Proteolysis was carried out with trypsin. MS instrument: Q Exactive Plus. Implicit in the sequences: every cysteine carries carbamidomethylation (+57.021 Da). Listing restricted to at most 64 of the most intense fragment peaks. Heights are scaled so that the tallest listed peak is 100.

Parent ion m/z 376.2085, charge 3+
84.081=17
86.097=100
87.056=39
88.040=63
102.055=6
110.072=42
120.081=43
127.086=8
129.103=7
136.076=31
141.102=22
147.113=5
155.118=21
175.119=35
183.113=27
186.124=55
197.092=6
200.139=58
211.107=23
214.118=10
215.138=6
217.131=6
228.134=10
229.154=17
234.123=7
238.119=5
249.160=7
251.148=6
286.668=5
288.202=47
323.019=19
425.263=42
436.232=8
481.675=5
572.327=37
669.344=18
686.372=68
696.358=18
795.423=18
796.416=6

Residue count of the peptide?
The peptide is 9 residues long.

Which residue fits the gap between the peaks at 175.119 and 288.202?
Measured gap 113.083 versus residue mass 113.084: a match to leucine or isoleucine (L/I).

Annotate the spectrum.
175.119 = y_1 +R; 288.202 = y_2 +L; 425.263 = y_3 +H; 572.327 = y_4 +F; 286.668 = y_4(2+); 686.372 = y_5 +N; 228.134 = b_2 +NL; 669.344 = y_5-NH3; 211.107 = b_2-NH3; 87.056 = a_1; 200.139 = a_2; 186.124 = internal-NV-CO; 214.118 = internal-NV; 251.148 = internal-HL; 86.097 = imm(L/I); 110.072 = imm(H); 120.081 = imm(F)

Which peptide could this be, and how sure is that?
NLNVNFHLR
Confidence in the match: almost certain, 99%

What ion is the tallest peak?
m/z 86.097, ion imm(L/I), the immonium ion of leucine or isoleucine.

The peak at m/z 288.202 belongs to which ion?
That peak, m/z 288.202, is y_2: the last 2 residues (LR), charge 1+.

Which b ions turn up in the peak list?
b2.

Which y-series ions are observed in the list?
y1, y2, y3, y4 and y5.